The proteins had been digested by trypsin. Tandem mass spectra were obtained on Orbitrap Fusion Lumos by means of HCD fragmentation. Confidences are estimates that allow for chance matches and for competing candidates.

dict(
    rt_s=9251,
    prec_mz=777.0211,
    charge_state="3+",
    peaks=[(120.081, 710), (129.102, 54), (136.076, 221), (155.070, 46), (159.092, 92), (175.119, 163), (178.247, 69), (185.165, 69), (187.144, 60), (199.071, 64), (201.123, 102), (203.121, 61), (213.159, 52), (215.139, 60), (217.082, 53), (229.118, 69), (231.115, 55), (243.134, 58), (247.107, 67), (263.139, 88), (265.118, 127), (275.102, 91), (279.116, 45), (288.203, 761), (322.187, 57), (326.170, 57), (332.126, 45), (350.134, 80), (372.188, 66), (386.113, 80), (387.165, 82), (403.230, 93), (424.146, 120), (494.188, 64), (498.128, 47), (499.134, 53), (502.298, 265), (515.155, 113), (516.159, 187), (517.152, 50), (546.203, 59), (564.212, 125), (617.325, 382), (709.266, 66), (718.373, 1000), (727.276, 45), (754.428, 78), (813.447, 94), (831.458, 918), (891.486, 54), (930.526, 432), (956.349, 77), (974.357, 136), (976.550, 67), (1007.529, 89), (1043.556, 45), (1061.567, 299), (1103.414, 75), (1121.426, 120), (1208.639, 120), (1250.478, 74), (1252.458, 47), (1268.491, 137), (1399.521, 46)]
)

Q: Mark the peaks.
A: 175.12 (y1 +R); 288.20 (y2 +L); 403.23 (y3 +D); 502.30 (y4 +V); 617.33 (y5 +D); 718.37 (y6 +T); 831.46 (y7 +L); 930.53 (y8 +V); 1061.57 (y9 +M); 1208.64 (y10 +F); 350.13 (b3 +EYG); 974.36 (b8); 1121.43 (b9 +F); 1268.49 (b10 +F); 1399.52 (b11 +M); 813.45 (y7-H2O); 1043.56 (y9-H2O); 275.10 (b2-H2O); 332.13 (b3-H2O); 564.21 (b5-H2O); 727.28 (b6-H2O); 956.35 (b8-H2O); 1103.41 (b9-H2O); 1250.48 (b10-H2O); 265.12 (a2); 185.17 (internal VL-CO); 187.14 (internal LT-CO); 199.07 (internal TD-H2O); 201.12 (internal DL-CO); 203.12 (internal MV-CO); 213.16 (internal VL); 215.14 (internal LT); 217.08 (internal TD); 229.12 (internal DL); 231.12 (internal MV); 279.12 (internal FM); 494.19 (internal TYND); 120.08 (imm F); 136.08 (imm Y)

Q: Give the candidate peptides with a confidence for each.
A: EYGMTYNDFFMVLTDVDLR - very strong, 99%

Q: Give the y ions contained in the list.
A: y1, y2, y3, y4, y5, y6, y7, y8, y9 and y10.